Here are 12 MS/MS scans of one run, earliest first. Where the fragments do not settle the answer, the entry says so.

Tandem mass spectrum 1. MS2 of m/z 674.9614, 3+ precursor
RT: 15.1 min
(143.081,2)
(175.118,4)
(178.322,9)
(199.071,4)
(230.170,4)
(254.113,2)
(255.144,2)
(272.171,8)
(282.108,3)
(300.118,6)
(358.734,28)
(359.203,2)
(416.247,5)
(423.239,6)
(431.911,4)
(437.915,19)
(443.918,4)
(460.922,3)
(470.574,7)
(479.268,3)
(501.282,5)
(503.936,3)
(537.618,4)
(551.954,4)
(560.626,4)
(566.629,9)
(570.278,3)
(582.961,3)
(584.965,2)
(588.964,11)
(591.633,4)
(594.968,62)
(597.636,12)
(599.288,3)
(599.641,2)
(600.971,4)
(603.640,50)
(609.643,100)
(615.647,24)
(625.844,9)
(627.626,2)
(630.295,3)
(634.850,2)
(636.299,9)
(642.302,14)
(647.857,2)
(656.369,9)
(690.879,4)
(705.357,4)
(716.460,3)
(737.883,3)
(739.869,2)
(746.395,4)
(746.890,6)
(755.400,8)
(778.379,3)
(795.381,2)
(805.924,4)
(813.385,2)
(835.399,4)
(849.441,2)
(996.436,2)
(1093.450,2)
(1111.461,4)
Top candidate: [Acetyl]-SSTES[Phospho]PGRTS[Phospho]DK[TMT6plex]SPR
Confidence: 0.50
Other candidates: [Acetyl]-SSTES[Phospho]PGRT[Phospho]SDK[TMT6plex]SPR (confidence 0.20); [Acetyl]-S[Phospho]STESPGRTS[Phospho]DK[TMT6plex]SPR (confidence 0.10); [Acetyl]-SS[Phospho]TESPGRTS[Phospho]DK[TMT6plex]SPR (confidence 0.05)
Same sequence; the site is what is uncertain.
Observed mass: 2021.862 Da
Ions assigned (first sequence): 175.118 is y1, 199.071 is b2-H2O, 230.170 is whole tag, 255.144 is y2-NH3, 272.171 is y2, 300.118 is b3-H2O, 358.734 is y4^2+, 359.203 is y3, 416.247 is y5^2+, 501.282 is y7-H3PO4^2+, 642.302 is p-H3PO4^3+, 656.369 is y10-H3PO4^2+, 705.357 is y10^2+, 716.460 is y4, 739.869 is y11-H3PO4^2+

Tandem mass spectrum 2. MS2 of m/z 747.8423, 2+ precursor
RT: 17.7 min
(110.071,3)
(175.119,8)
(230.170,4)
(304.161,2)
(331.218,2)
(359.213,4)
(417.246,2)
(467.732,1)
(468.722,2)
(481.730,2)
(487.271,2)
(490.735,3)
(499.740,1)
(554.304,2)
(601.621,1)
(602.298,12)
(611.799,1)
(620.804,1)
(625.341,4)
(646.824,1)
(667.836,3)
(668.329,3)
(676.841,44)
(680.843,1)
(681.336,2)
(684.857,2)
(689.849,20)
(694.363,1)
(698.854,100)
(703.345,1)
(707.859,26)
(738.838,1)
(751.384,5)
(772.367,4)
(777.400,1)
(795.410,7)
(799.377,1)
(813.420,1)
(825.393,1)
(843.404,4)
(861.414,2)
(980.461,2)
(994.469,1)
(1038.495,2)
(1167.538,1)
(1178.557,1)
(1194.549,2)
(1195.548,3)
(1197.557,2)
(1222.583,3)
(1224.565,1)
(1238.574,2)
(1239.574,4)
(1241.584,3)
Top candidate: [TMT6plex]-EQDTS[Phospho]AHLER
Confidence: 0.98
Observed mass: 1493.670 Da
Stretches of unproven order: none
Ions assigned: 110.071 is H immonium, 175.119 is y1, 230.170 is whole tag, 304.161 is y2, 331.218 is a1, 359.213 is b1, 417.246 is y3, 487.271 is b2, 490.735 is b7-H3PO4^2+, 554.304 is y4, 602.298 is b3, 611.799 is b9-H3PO4^2+, 625.341 is y5, 694.363 is y6-H3PO4, 698.854 is p-H3PO4^2+, 703.345 is b4, 738.838 is p-H2O^2+, 772.367 is b5-H3PO4, 795.410 is y7-H3PO4, 843.404 is b6-H3PO4, 980.461 is b7-H3PO4, 1038.495 is y9-H3PO4, 1222.583 is b9-H3PO4

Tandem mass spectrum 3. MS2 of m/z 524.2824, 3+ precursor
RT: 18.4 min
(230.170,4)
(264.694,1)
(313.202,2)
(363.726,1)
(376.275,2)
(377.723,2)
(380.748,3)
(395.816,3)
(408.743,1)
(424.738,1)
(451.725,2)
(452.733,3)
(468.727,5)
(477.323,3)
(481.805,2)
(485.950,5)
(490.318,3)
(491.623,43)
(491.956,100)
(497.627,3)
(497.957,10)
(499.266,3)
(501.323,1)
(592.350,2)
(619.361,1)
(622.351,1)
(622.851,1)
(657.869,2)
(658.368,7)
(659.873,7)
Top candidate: [TMT6plex]-ATVQS[Phospho]REGGK[TMT6plex]
Confidence: 0.90
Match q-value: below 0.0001
Observed mass: 1569.825 Da
Stretches of unproven order: A1-V3, Q4-R6
Ions assigned: 230.170 is whole tag, 376.275 is y1, 490.318 is y3, 491.623 is p-H3PO4^3+, 501.323 is b3, 619.361 is y4

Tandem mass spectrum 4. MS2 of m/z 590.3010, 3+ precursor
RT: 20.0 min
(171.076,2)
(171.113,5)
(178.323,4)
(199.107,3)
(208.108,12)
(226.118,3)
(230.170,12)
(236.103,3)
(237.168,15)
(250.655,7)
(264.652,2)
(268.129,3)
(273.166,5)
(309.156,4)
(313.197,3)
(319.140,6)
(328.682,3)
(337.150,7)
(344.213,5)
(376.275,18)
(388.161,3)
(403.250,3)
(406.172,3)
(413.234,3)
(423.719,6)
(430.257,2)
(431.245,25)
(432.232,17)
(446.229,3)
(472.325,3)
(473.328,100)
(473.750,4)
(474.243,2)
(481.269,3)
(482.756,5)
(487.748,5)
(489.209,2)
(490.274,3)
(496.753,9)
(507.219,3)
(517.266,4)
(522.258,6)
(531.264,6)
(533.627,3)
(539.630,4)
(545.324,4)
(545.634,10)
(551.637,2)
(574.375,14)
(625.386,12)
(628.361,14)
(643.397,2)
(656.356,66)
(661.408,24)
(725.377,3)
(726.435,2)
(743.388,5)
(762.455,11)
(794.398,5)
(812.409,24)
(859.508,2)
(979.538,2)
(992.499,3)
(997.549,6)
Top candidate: [TMT6plex]-NSPQSS[Phospho]PTSTPK[TMT6plex]
Confidence: 0.99
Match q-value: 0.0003
Observed mass: 1767.881 Da
Stretches of unproven order: P3-Q4
Ions assigned: 171.113 is int. PT-CO, 199.107 is int. PT, 226.118 is int. PQ, 230.170 is whole tag, 237.168 is y2^2+, 344.213 is b1, 376.275 is y1, 403.250 is a2, 413.234 is b2-H2O, 430.257 is y6^2+, 431.245 is b2, 473.328 is y2, 574.375 is y3, 628.361 is a4, 643.397 is y4-H2O, 656.356 is b4, 661.408 is y4, 725.377 is b5-H2O, 743.388 is b5, 762.455 is y5, 812.409 is b6-H3PO4, 859.508 is y6

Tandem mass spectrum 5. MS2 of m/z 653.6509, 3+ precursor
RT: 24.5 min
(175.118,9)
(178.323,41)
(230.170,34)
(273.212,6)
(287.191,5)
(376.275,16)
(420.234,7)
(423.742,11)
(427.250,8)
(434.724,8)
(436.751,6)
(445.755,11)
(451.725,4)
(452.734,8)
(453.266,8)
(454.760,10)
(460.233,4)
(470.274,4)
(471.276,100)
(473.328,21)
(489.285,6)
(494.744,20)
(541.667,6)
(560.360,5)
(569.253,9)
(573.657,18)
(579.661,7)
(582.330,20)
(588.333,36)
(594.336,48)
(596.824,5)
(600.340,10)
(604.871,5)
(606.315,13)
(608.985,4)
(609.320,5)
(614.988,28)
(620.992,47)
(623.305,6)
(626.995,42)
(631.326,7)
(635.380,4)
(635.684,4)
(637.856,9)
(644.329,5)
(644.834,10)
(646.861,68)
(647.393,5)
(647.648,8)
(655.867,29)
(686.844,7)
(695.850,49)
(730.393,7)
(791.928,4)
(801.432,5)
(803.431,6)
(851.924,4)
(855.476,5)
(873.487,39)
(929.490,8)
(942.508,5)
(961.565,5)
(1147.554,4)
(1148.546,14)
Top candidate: [TMT6plex]-GTT[Phospho]PPRS[Phospho]PESSPK[TMT6plex]
Confidence: 0.90
Other candidates: [TMT6plex]-GT[Phospho]TPPRS[Phospho]PESSPK[TMT6plex] (confidence 0.10)
Same sequence; the site is what is uncertain.
Observed mass: 1957.931 Da
Stretches of unproven order: T2-T3, P4-R6, P8-E9
Ions assigned (first sequence): 230.170 is whole tag, 287.191 is b1, 376.275 is y1, 451.725 is b6-NH3^2+, 460.233 is b6^2+, 471.276 is b3-H3PO4, 473.328 is y2, 494.744 is b7-H3PO4^2+, 560.360 is y3, 569.253 is b3, 620.992 is p-H3PO4^3+, 646.861 is y10-H3PO4^2+, 647.393 is y4, 647.648 is p-H2O^3+, 686.844 is y10-H2O^2+, 695.850 is y10^2+, 855.476 is y6-H2O, 873.487 is y6, 942.508 is y7-H3PO4

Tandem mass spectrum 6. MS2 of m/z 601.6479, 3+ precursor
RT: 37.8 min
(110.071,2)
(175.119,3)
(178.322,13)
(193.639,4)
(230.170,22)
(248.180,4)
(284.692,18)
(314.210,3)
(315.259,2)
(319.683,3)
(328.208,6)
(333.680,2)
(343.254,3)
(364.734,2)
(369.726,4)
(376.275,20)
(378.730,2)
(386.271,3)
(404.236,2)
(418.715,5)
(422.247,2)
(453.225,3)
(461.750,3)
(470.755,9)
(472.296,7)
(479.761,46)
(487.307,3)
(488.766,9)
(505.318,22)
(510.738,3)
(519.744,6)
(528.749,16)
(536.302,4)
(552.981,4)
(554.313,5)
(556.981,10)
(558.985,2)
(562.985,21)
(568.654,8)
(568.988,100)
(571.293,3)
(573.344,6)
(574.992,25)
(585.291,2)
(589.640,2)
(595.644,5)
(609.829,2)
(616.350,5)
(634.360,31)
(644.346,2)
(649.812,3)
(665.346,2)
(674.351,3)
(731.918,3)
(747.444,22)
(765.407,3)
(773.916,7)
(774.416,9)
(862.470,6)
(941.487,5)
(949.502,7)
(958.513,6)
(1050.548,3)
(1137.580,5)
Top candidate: [TMT6plex]-RLS[Phospho]STSDIEEK[TMT6plex]
Confidence: 0.99
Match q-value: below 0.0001
Observed mass: 1801.922 Da
Stretches of unproven order: L2-S3
Ions assigned: 193.639 is b1^2+, 230.170 is whole tag, 284.692 is b3-H3PO4^2+, 328.208 is b4-H3PO4^2+, 333.680 is b3^2+, 376.275 is y1, 378.730 is b5-H3PO4^2+, 386.271 is b1, 418.715 is b5-H2O^2+, 422.247 is b6-H3PO4^2+, 479.761 is b7-H3PO4^2+, 487.307 is y2-H2O, 505.318 is y2, 519.744 is b7-H2O^2+, 528.749 is b7^2+, 536.302 is b8-H3PO4^2+, 568.988 is p-H3PO4^3+, 585.291 is b8^2+, 595.644 is p-H2O^3+, 616.350 is y3-H2O, 634.360 is y3, 649.812 is b9^2+, 665.346 is b10-H3PO4^2+, 747.444 is y4, 862.470 is y5, 949.502 is y6, 958.513 is b7-H3PO4, 1050.548 is y7, 1137.580 is y8

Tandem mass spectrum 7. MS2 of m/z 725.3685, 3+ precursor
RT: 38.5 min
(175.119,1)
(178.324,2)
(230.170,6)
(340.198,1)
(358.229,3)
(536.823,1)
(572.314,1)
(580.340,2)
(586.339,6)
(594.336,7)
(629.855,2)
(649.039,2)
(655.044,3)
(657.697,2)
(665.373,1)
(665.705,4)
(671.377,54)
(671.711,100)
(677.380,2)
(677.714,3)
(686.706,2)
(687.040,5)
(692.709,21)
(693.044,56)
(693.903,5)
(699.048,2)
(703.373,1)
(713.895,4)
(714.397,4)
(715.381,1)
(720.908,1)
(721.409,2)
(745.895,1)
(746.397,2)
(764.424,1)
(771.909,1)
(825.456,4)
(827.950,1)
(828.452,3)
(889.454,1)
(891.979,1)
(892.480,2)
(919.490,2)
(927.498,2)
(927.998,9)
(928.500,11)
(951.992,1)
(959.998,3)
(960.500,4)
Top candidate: [TMT6plex]-QLDEK[TMT6plex]DAM[Oxidation]VS[Phospho]QLSR
Confidence: 0.60
Other candidates: [TMT6plex]-QLDEK[TMT6plex]DAM[Oxidation]VSQLS[Phospho]R (confidence 0.40)
Same sequence; the site is what is uncertain.
Observed mass: 2173.084 Da
Ions assigned (first sequence): 175.119 is y1, 230.170 is whole tag, 358.229 is b1, 536.823 is b5^2+, 572.314 is y5-H3PO4, 586.339 is b3, 594.336 is b6^2+, 629.855 is b7^2+, 671.377 is y6-H3PO4, 692.709 is p-H3PO4^3+, 703.373 is b8^2+, 715.381 is b4, 745.895 is y11-H3PO4^2+, 746.397 is y11-H3PO4^2+ 13C, 889.454 is y8-H3PO4

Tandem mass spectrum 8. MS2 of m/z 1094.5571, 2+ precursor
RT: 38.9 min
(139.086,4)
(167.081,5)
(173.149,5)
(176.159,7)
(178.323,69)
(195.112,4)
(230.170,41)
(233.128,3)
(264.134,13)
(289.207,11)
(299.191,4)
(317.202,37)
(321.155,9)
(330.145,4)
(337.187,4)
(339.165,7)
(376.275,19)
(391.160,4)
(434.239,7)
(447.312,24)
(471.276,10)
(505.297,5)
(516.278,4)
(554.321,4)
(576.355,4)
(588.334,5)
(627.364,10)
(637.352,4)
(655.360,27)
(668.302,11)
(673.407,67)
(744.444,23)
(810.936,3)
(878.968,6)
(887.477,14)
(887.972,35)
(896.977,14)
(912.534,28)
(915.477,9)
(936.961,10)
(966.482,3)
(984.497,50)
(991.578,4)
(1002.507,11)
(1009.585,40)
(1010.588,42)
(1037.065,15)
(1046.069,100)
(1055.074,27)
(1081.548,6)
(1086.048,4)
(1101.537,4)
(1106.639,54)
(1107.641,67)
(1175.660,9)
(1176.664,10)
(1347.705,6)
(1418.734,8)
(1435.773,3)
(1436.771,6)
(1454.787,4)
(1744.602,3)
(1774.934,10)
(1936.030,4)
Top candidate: [TMT6plex]-SPGPSPYS[Phospho]PPPAAPEAK[TMT6plex]
Confidence: 0.99
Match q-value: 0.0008
Observed mass: 2187.100 Da
Stretches of unproven order: P2-G3, P4-S5, P6-Y7, P11-A12
Ions assigned: 195.112 is int. PP, 230.170 is whole tag, 289.207 is a1, 317.202 is b1, 337.187 is int. PPAA, 339.165 is int. PGPS, 376.275 is y1, 434.239 is int. PPPAA, 447.312 is y2, 471.276 is b3, 505.297 is y8^2+, 576.355 is y3, 588.334 is y10-H3PO4^2+, 627.364 is a5, 637.352 is b5-H2O, 655.360 is b5, 673.407 is y4, 744.444 is y5, 887.477 is y16-H3PO4^2+, 912.534 is y7, 915.477 is b7, 984.497 is b8-H3PO4, 991.578 is y8-H2O, 1009.585 is y8, 1010.588 is y8 13C, 1081.548 is b9-H3PO4, 1086.048 is p-NH3^2+, 1106.639 is y9, 1107.641 is y9 13C, 1175.660 is y10-H3PO4, 1176.664 is y10-H3PO4 13C, 1435.773 is y12-H3PO4

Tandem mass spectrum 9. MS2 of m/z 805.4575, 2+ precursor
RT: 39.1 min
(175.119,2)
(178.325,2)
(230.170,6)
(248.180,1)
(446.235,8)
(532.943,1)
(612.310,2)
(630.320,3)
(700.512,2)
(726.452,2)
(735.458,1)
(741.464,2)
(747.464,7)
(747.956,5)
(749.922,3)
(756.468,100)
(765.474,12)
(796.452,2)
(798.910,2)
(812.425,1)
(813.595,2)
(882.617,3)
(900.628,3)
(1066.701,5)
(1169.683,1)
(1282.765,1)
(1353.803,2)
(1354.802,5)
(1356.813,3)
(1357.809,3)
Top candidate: [TMT6plex]-LK[TMT6plex]LSPS[Phospho]PSSR
Confidence: 0.70
Other candidates: [TMT6plex]-LK[TMT6plex]LS[Phospho]PSPSSR (confidence 0.25)
Same sequence; the site is what is uncertain.
Observed mass: 1608.900 Da
Ions assigned (first sequence): 175.119 is y1, 230.170 is whole tag, 446.235 is y4, 612.310 is y6-H3PO4, 700.512 is b2, 756.468 is p-H3PO4^2+, 796.452 is p-H2O^2+, 812.425 is y8-H3PO4, 813.595 is b3, 882.617 is b4-H2O, 900.628 is b4, 1066.701 is b6-H3PO4, 1169.683 is y9-H3PO4

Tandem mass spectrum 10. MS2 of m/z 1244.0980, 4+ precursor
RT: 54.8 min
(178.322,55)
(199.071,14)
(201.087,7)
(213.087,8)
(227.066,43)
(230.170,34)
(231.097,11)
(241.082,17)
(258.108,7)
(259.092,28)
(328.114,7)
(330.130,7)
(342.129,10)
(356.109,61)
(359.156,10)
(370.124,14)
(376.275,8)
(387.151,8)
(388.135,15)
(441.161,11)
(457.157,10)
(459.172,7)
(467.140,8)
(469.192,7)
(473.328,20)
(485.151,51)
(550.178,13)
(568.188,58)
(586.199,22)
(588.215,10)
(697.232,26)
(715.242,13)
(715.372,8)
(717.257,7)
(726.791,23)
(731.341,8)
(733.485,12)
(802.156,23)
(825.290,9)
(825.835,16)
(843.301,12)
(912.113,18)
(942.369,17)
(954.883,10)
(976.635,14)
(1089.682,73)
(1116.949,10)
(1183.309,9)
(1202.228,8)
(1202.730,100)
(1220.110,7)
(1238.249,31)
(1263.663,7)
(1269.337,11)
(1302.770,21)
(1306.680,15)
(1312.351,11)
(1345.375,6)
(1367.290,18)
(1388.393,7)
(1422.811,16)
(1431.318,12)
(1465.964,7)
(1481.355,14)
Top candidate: [Acetyl]-S[Phospho]DEETEQVEEEAQEEEVQEEAPEPEEK[TMT6plex]PRPK[TMT6plex]LTAPK[TMT6plex]
Confidence: 0.99
Observed mass: 4972.363 Da
Stretches of unproven order: S1-V17, P22-E23, P24-E25, P28-A34
Ions assigned: 201.087 is int. EA, 213.087 is int. ET-H2O, 227.066 is b2-H3PO4, 230.170 is whole tag, 231.097 is int. ET, 241.082 is int. EE-H2O, 258.108 is int. EQ, 259.092 is int. EE, 330.130 is int. EEA, 356.109 is b3-H3PO4, 359.156 is int. TEQ, 370.124 is int. EEE-H2O, 376.275 is y1, 387.151 is int. QEE, 388.135 is int. EEE, 459.172 is int. EEEA, 473.328 is y2, 485.151 is b4-H3PO4, 586.199 is b5-H3PO4, 715.242 is b6-H3PO4, 726.791 is y13^3+, 733.485 is y9^2+, 802.156 is y15^3+, 825.835 is y16^3+, 843.301 is b7-H3PO4, 912.113 is y10^2+, 942.369 is b8-H3PO4, 976.635 is y11^2+, 1089.682 is y13^2+, 1202.730 is y15^2+, 1238.249 is y16^2+, 1302.770 is y17^2+, 1367.290 is y18^2+, 1422.811 is y19-NH3^2+, 1431.318 is y19^2+, 1465.964 is y9

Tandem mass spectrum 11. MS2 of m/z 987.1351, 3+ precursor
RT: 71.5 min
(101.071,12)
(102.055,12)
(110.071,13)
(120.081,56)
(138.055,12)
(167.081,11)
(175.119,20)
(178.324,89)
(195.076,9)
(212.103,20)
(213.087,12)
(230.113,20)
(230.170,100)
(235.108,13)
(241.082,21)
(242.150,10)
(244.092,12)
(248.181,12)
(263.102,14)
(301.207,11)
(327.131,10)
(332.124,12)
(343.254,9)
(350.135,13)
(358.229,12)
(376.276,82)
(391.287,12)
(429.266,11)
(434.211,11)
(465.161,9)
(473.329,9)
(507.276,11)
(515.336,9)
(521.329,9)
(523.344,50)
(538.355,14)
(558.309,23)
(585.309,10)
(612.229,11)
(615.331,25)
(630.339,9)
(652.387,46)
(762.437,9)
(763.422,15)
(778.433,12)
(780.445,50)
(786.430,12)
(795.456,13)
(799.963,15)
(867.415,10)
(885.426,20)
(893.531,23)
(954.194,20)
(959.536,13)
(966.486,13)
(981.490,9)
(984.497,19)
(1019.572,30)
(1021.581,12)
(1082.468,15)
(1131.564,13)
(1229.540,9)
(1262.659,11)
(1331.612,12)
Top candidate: [TMT6plex]-AGAEGS[Phospho]SNVFSMFDQTQIQEFK[TMT6plex]
Confidence: 0.55
Other candidates: [TMT6plex]-AGAEGSS[Phospho]NVFSMFDQTQIQEFK[TMT6plex] (confidence 0.45)
Same sequence; the site is what is uncertain.
Observed mass: 2958.383 Da
Ions assigned (first sequence): 101.071 is Q immonium, 102.055 is E immonium, 120.081 is F immonium, 212.103 is int. QT-H2O, 230.113 is int. QT, 230.170 is whole tag, 235.108 is int. FS, 242.150 is int. QI, 244.092 is int. DQ, 263.102 is int. FD, 301.207 is b1, 358.229 is b2, 376.276 is y1, 429.266 is b3, 523.344 is y2, 558.309 is b4, 615.331 is b5, 652.387 is y3, 762.437 is y4-H2O, 763.422 is y4-NH3, 780.445 is y4, 885.426 is b8-H3PO4, 893.531 is y5, 984.497 is b9-H3PO4, 1021.581 is y6, 1082.468 is b9, 1131.564 is b10-H3PO4, 1229.540 is b10

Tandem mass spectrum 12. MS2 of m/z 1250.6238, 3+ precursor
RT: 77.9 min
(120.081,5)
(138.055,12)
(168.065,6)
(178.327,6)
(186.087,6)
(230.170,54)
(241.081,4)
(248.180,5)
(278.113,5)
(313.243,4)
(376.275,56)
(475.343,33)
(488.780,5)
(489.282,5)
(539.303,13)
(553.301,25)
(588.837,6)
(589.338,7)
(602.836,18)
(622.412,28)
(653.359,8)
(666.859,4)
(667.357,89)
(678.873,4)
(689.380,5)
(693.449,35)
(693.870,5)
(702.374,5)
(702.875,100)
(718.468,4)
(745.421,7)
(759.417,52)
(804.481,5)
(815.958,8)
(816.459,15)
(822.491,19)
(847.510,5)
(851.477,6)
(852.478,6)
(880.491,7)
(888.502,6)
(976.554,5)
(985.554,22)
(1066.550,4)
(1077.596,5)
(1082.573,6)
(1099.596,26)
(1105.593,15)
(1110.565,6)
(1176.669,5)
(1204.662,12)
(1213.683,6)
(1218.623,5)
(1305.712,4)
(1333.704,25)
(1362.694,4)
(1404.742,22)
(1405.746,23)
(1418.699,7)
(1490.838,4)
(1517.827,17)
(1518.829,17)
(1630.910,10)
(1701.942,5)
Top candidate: [TMT6plex]-MK[TMT6plex]EEEVEALLAGQEDSNGC[Methylthio]INYEAFVK[TMT6plex]
Confidence: 0.99
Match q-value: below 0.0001
Observed mass: 3748.850 Da
Stretches of unproven order: M1-K2, G12-N17, G18-I20
Ions assigned: 120.081 is F immonium, 186.087 is int. GQ, 230.170 is whole tag, 278.113 is int. NY, 376.275 is y1, 475.343 is y2, 488.780 is b4^2+, 489.282 is b4^2+ 13C, 553.301 is b5^2+, 602.836 is b6^2+, 622.412 is y3, 667.357 is b7^2+, 693.449 is y4, 693.870 is b8-H2O^2+, 702.875 is b8^2+, 718.468 is b2, 759.417 is b9^2+, 804.481 is y5-H2O, 815.958 is b10^2+, 816.459 is b10^2+ 13C, 822.491 is y5, 847.510 is b3, 851.477 is b11^2+, 976.554 is b4, 985.554 is y6, 1077.596 is a5, 1082.573 is y7-NH3, 1099.596 is y7, 1105.593 is b5, 1176.669 is a6, 1204.662 is b6, 1305.712 is a7, 1333.704 is b7, 1404.742 is b8, 1405.746 is b8 13C, 1418.699 is y10, 1517.827 is b9, 1518.829 is b9 13C, 1630.910 is b10, 1701.942 is b11

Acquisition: Organism of origin: Mus musculus. Sample conditions: strain: C57BL/6J; material: quadriceps muscle; extract: TiO2 phosphopeptide enrichment (acetyl-lysine flow-through); sex: female; mixed groups: young, aged, aged + Corylin, pooled reference. Proteins were cut into peptides with trypsin. Acquisition was done on Orbitrap Fusion Lumos.